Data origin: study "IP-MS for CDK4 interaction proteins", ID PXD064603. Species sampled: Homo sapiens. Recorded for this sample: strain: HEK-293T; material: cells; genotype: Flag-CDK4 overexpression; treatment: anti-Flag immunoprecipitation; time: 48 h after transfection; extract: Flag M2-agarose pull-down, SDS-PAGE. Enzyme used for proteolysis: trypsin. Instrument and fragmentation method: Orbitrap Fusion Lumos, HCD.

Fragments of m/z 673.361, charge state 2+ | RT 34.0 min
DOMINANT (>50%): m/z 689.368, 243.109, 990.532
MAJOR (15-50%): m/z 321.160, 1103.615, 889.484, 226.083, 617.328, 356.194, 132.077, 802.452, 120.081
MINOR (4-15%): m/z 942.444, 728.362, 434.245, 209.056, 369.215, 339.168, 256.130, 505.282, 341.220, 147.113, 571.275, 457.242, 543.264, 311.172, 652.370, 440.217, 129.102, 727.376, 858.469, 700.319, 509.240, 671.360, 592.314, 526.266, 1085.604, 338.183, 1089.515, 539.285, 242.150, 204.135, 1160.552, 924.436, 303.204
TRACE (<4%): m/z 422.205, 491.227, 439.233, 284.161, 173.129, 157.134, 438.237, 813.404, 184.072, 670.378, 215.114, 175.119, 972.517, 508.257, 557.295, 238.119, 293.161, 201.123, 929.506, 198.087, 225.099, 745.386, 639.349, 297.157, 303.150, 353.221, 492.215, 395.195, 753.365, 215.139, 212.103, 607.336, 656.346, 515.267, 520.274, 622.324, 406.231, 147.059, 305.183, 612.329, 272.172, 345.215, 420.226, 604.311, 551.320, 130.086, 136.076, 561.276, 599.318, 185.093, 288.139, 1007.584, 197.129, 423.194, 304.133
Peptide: NQLTSLPSAIC[Propionamide]K
Confidence: 90%
Modified residues: propionamide on C11
Molecular formula: C57H100N16O19S
Share of listed intensity explained: 67%
From protein: Protein flightless-1 homolog (FLII, Q13045)
Position in protein: 279-290
Assignments:
  129.102 y(1)-H2O
  130.086 y(1)-NH3
  147.113 y(1)
  173.129 int SL-CO
  185.093 int PS
  197.129 int LT-H2O
  201.123 int SL
  215.114 a(2)
  215.139 int LT
  225.099 b(2)-H2O
  226.083 b(2)-NH3
  238.119 int PSA-H2O
  242.150 int QL
  243.109 b(2)
  256.130 int PSA
  288.139 int IC[Propionamide]
  303.150 y(2)-H2O
  304.133 y(2)-NH3
  321.160 y(2)
  338.183 b(3)-H2O
  339.168 b(3)-NH3
  356.194 b(3)
  369.215 int LPSA
  434.245 y(3)
  439.233 b(4)-H2O
  440.217 b(4)-NH3
  457.242 b(4)
  505.282 y(4)
  526.266 b(5)-H2O
  543.264 int PSAIC[Propionamide]
  592.314 y(5)
  607.336 y(11)-H2O++
  639.349 b(6)-H2O
  671.360 y(6)-H2O
  689.368 y(6)
  802.452 y(7)
  889.484 y(8)
  972.517 y(9)-H2O
  990.532 y(9)
  1085.604 y(10)-H2O
  1103.615 y(10)